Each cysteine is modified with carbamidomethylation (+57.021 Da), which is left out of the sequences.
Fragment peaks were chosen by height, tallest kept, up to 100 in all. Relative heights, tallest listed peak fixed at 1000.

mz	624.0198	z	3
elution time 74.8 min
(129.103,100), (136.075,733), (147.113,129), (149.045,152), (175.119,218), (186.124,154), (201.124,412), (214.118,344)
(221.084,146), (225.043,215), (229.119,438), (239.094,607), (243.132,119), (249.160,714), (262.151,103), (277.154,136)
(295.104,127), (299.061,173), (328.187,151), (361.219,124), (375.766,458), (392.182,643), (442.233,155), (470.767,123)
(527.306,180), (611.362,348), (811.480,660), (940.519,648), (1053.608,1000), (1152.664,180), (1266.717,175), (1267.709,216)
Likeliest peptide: IYDIVNVLESLHLVSR
How sure: 0.99
PTMs: none | Molecular formula: C85H140N22O25 | Mass error: +0.8 ppm | Explained intensity: 79% | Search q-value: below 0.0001 | Protein match: Transcription factor E2F7 (E2F7, Q96AV8) | Precursor neutral mass: 1869.038 Da
Labelled peaks: 175.119 y1+; 262.151 y2+; 361.219 y3+; 611.362 y5+; 811.480 y7+; 940.519 y8+; 470.767 y8++; 1053.608 y9+; 527.306 y9++; 1152.664 y10+; 1266.717 y11+; 277.154 b2+; 392.182 b3+; 249.160 a2+; 186.124 internal VN-CO; 201.124 internal SL; 214.118 internal VN; 229.119 internal DI; 243.132 internal LE; 328.187 internal DIV; 442.233 internal DIVN; 136.075 imm. Y; 1267.709 y11+ M+1

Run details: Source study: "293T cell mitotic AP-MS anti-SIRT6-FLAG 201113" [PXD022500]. Species: Homo sapiens. The sample: strain: HEK293T; material: cells; treatment: paclitaxel (mitotic arrest); time: mitosis; medium: DMEM with 10% fetal bovine serum; extract: anti-FLAG immunoprecipitation, in-gel digest. The protein sample was treated with trypsin for digestion. Instrument = Q Exactive HF; fragmentation = HCD.